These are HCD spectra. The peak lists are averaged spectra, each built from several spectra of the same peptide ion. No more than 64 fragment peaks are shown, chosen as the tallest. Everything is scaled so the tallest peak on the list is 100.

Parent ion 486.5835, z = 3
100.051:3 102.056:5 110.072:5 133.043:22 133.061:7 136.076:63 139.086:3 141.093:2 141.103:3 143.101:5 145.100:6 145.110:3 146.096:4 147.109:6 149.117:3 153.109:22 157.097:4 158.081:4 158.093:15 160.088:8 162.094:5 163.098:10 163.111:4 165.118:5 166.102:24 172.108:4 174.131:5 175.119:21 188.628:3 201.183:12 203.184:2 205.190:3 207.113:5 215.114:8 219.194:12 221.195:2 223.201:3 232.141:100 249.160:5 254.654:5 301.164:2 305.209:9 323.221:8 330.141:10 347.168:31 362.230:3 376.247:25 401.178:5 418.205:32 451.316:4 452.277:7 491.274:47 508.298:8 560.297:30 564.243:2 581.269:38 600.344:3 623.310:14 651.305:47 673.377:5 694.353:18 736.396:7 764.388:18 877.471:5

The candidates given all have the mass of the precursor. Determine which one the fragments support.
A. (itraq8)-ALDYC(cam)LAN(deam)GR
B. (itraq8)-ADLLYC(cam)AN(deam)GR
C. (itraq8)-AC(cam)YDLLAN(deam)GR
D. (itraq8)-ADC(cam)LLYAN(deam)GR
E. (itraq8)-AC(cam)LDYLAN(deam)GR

Pick D, (itraq8)-ADC(cam)LLYAN(deam)GR.

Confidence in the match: confident
Marked peaks:
mz,ion
133.043,immonium C(cam)
136.076,immonium Y
158.093,y1-NH3
175.119,y1
215.114,y2-NH3
232.141,y2
305.209,cleaved tag
330.141,y3-NH3
347.168,y3
376.247,b1
401.178,y4-NH3
418.205,y4
491.274,b2
564.243,y5-NH3
581.269,y5
623.310,a3
651.305,b3
694.353,y6
736.396,a4
764.388,b4
877.471,b5